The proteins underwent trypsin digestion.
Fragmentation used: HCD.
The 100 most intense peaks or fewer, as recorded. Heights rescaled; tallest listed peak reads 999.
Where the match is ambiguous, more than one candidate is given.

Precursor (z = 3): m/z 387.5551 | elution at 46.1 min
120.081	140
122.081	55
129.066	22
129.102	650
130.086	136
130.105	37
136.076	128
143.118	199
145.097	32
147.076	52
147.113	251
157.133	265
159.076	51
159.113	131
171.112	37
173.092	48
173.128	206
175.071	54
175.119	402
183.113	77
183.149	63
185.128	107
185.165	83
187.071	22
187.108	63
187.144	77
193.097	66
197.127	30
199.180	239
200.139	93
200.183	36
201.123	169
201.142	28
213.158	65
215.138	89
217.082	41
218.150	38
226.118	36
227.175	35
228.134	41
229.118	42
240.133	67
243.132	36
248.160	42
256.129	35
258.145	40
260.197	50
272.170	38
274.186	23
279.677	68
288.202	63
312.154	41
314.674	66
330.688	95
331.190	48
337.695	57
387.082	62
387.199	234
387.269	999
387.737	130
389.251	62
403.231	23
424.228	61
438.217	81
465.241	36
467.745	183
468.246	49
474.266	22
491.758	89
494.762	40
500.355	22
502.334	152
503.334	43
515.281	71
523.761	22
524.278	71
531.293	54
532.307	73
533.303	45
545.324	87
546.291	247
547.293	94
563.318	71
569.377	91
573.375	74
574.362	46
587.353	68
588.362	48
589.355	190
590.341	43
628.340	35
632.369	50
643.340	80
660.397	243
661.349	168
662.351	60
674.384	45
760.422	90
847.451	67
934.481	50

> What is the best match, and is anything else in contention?
IISSVEQKEK (near certain)

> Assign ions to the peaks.
y1-H2O = 129.102; y1 = 147.113; a2 = 199.180; y8 2+ = 467.745; y5 = 661.349; y1-NH3 = 130.086; y6 = 760.422; y5-H2O = 643.340; y4 = 532.307; y4-NH3 = 515.281; y7 = 847.451; y7 2+ = 424.228; y5 iso1 = 662.351; y8 = 934.481; y8 2+ iso1 = 468.246; y2-H2O = 258.145; y1-H2O iso1 = 130.105; a2 iso1 = 200.183; b2 = 227.175

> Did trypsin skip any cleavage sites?
Yes, 1: after K8.

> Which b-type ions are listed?
b2.